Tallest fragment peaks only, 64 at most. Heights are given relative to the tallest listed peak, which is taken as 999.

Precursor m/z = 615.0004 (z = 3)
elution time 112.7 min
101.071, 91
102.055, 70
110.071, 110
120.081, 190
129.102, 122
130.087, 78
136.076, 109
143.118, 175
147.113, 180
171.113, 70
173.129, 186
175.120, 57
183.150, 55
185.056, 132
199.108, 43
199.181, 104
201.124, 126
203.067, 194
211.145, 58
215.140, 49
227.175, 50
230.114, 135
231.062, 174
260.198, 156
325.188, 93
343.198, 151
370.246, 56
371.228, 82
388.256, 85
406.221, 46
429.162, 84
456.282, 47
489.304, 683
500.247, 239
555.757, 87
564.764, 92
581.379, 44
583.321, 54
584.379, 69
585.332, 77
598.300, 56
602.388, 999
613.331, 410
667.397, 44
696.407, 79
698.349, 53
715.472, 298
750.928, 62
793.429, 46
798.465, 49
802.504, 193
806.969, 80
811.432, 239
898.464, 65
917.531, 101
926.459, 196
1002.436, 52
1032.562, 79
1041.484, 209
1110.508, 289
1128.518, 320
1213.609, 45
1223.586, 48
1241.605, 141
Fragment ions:
- 101.071: imm Q
- 102.055: imm E
- 129.102: y1-H2O
- 130.087: y1-NH3
- 147.113: y1
- 203.067: a2
- 231.062: b2
- 260.198: y2
- 370.246: y3-H2O
- 371.228: y3-NH3
- 388.256: y3
- 406.221: b7^2+
- 500.247: b4
- 613.331: b5
- 793.429: b7-H2O
- 806.969: y14^2+
- 811.432: b7
- 898.464: a8
- 917.531: y8
- 926.459: b8
- 1032.562: y9
Peptide: DDLRLPTDESLLSQIK (prob. 99%)
PTMs: none; Chemical formula: C79H135N21O29; Calculated monoisotopic mass: 1841.9735 Da

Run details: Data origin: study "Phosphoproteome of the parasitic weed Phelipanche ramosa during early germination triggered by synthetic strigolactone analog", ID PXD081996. Digestion enzyme: trypsin. The instrument in this experiment was Orbitrap Exploris 240; ions were fragmented by HCD.